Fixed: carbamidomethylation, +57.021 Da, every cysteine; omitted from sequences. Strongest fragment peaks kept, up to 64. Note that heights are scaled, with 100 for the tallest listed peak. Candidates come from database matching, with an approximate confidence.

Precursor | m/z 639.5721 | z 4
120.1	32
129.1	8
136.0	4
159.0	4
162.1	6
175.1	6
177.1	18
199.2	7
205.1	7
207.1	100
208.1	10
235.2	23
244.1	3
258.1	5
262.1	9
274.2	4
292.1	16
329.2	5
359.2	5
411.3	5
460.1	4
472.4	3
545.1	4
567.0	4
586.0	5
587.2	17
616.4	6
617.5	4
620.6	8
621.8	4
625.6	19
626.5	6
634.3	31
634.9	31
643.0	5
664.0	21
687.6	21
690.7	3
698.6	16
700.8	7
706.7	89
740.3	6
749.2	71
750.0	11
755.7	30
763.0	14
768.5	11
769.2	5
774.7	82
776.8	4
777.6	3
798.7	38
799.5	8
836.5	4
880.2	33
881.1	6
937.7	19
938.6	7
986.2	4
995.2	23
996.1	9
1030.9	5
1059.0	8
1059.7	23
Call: SFGFGADDYVTKPFHREELIAR
How sure: 99%
Chemical formula: C117H171N31O34 | Calculated monoisotopic mass: 2554.2605 Da | Matched intensity: 70% | Backbone bonds with an ion: 15 of 21 | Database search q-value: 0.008 | Precursor neutral mass: 2554.259 Da | Order not fixed by the main ion series: S1-F2, F14-E18, I20-A21
Labelled peaks: 175.1 y1 +R, 359.2 y3 +IA, 472.4 y4 +L, 586.0 y9++, 634.3 y10++ +P, 698.6 y11++ +K, 749.2 y12++ +T, 798.7 y13++ +V, 880.2 y14++ +Y, 587.2 y14+++, 937.7 y15++ +D, 995.2 y16++ +D, 664.0 y16+++, 1030.9 y17++ +A, 687.6 y17+++, 1059.0 y18++ +G, 706.7 y18+++, 755.7 y19+++ +F, 774.7 y20+++ +G, 235.2 b2 +SF, 292.1 b3 +G, 274.2 b3-H2O, 207.1 a2, 411.3 a4, 120.1 imm(F), 136.0 imm(Y)

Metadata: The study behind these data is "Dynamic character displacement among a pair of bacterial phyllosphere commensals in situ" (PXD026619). The study covers Rhizobium sp. Leaf68 and Sphingomonas sp. Leaf257. The protease used was trypsin. Spectra were acquired by HCD fragmentation; the instrument was Orbitrap Fusion. Fragment m/z values are accurate only to about 0.5.